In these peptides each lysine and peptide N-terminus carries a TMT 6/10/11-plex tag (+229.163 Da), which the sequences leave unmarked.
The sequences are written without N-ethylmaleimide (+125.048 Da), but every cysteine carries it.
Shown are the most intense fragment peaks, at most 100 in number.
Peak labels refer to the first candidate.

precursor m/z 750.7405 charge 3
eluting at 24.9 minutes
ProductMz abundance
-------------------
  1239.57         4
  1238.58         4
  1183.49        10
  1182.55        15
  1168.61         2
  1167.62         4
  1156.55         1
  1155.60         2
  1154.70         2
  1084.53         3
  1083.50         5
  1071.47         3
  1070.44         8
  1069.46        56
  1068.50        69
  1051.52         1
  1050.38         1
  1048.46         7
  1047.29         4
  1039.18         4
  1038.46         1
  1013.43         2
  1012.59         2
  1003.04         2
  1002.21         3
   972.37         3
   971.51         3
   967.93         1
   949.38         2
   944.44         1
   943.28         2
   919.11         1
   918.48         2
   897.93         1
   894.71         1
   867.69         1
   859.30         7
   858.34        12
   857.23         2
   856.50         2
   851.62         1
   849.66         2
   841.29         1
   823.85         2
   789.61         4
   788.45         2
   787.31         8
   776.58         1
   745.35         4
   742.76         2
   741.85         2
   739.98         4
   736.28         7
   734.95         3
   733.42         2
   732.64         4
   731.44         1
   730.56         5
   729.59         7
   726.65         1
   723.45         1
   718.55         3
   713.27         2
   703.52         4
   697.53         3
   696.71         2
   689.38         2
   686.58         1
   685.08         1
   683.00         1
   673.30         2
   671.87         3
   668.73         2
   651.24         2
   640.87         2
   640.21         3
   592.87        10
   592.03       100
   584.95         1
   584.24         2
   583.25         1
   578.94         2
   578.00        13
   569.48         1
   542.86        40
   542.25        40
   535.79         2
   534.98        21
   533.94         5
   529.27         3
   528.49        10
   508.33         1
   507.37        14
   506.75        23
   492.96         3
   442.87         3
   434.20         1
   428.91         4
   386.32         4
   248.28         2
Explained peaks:
442.87: b5++
506.75: b6++
534.98: y9++
542.25: b7++
584.24: y10++
592.03: b8++
673.30: y5
732.64: b11++
787.31: y6
788.45: y6 iso1
789.61: b12++
858.34: y7
859.30: y7 iso1
971.51: y8
1012.59: b6
1013.43: b6 iso1
1068.50: y9
1069.46: y9 iso1
1083.50: b7
1084.53: b7 iso1
1167.62: y10
1168.61: y10 iso1
1182.55: b8
1183.49: b8 iso1
1238.58: y11
1239.57: y11 iso1
Best candidate: RQEQIQAVPIANCQAAR
How sure: confident, 99%
Calculated monoisotopic mass: 2249.1902 Da; Error: +4.2 ppm; Share of listed intensity explained: 61%; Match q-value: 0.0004; From protein: Plectin (Plec, Q9QXS1); Position in protein: 1374-1390; Species: Mus musculus; Order taken from the database: R1-I5, C13-R17

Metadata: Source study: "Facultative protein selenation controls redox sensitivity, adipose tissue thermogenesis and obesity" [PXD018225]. Species sampled: Mus musculus. Enzyme: trypsin. Mass spectrometer: LTQ Orbitrap Velos. Fragmentation method: CID. Low-resolution MS/MS; allow 0.5 m/z on fragment masses.